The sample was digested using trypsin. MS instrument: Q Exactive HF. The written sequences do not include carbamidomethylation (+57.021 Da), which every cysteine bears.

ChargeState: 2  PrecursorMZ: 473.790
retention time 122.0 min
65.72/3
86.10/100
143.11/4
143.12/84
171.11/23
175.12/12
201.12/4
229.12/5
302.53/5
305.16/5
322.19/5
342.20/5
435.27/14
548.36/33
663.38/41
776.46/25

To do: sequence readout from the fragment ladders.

Precursor record: m/z 473.790 | charge 2+ | neutral mass 945.565 Da.

y ladder (C-terminus first), start = water + proton (19.018):
y1 175.12: +156.10 = R
y2 322.19: +147.07 = F
y3 435.27: +113.08 = L/I
y4 548.36: +113.09 = L/I
y5 663.38: +115.02 = D
y6 776.46: +113.08 = L/I
Step from the final y ion to the whole peptide (MH+): 170.11 = a gap that may be A + V, or G + L/I (this step gives no order)

These singly charged ions give only part of the sequence: [170.11]LDLLFR. Each L may be isoleucine.

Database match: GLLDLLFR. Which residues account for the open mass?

Gap 170.11 -> GL (170.106)
Whole peptide: calculated 945.565 Da, measured 945.565.

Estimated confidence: 0.99
Annotation: imm. L/I at 86.10, a2 at 143.12, b2 at 171.11, y1 at 175.12, internal-LD-CO at 201.12, internal-LD at 229.12, y2-NH3 at 305.16, y2 at 322.19, internal-LLD at 342.20, y3 at 435.27, y4 at 548.36, y5 at 663.38, y6 at 776.46